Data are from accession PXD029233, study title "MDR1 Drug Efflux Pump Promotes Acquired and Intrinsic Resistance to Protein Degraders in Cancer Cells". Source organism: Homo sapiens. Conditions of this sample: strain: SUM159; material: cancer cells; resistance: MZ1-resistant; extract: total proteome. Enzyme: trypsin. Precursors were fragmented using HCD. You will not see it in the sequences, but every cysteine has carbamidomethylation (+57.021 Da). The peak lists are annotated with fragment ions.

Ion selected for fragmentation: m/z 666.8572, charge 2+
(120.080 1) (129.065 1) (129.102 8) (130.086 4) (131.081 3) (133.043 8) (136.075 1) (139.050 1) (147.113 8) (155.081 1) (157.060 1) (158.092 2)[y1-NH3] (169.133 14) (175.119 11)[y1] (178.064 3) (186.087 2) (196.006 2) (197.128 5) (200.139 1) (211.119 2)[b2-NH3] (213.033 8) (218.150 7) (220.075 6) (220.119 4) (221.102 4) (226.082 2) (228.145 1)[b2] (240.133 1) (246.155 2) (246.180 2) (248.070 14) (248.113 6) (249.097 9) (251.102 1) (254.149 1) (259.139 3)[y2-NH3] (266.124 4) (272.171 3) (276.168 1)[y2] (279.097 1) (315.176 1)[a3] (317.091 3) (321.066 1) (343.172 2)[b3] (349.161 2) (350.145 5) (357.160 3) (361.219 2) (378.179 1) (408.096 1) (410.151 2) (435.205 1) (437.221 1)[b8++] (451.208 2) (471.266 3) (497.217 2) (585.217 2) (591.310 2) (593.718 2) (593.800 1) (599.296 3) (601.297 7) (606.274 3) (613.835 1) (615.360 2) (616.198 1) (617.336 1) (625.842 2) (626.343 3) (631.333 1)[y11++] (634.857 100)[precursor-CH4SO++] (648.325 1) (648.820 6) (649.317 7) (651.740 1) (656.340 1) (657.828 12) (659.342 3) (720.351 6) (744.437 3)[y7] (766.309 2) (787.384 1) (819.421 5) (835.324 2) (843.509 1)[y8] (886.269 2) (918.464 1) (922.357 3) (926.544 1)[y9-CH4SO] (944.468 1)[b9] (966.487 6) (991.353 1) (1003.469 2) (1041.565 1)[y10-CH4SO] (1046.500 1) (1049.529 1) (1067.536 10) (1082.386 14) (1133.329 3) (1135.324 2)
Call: ARDM[Oxidation]VGQVAITR [fairly high]
Modifications: oxidation on M4 | Chemical formula: C54H97N19O18S | Precursor mass error: +1.4 ppm | Bond coverage: 9 of 11 | Protein's organism: Homo sapiens | Precursor neutral mass: 1331.700 Da | Residues the ladder does not order: G6-V8